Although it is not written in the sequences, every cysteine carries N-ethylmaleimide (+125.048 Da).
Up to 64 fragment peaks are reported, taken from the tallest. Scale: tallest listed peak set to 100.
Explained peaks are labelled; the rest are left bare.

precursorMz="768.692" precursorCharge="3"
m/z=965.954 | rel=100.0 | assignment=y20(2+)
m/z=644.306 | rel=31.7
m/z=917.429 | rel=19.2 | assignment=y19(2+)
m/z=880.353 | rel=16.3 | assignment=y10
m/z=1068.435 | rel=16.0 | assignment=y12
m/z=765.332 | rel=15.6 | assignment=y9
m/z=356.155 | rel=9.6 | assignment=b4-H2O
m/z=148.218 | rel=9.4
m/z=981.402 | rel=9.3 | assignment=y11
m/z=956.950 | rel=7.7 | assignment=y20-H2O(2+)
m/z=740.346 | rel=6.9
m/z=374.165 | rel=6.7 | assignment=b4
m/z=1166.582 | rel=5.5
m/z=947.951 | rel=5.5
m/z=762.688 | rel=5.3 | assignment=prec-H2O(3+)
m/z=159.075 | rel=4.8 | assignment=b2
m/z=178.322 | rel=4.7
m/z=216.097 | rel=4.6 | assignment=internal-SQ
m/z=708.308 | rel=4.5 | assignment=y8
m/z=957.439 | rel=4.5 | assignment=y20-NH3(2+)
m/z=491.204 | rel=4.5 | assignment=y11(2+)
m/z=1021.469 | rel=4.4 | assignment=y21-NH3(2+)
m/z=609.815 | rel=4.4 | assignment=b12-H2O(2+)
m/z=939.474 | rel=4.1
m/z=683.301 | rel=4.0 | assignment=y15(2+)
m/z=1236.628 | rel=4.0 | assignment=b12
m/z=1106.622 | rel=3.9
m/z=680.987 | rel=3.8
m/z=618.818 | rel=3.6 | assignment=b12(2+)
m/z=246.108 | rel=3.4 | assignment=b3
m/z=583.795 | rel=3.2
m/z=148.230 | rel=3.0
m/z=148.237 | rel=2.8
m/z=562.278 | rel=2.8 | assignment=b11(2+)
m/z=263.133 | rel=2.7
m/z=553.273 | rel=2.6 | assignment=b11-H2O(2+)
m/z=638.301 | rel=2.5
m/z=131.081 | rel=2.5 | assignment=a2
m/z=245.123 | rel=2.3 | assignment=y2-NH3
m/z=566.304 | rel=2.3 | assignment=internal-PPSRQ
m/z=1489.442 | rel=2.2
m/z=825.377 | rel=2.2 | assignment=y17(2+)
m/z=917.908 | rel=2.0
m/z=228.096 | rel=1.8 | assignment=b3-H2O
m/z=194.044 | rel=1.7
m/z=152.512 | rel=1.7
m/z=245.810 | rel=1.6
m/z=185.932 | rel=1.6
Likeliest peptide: TGSQPPSRQPSISTN(+0.98)GGGGGSMSR, probability 0.99
Explained intensity: 73%
Observed mass: 2303.054 Da
Residues the ladder does not order: T1-G2, P6-S7, R8-Q9, P10-S11, G17-R24

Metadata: Species listed for the study: Yarrowia lipolytica and Rhodotorula toruloides. The sample: strain: IFO0880; material: cells; method: label-free data-dependent acquisition, Orbitrap Fusion Lumos. Protein cleavage by trypsin. Fragmented using HCD.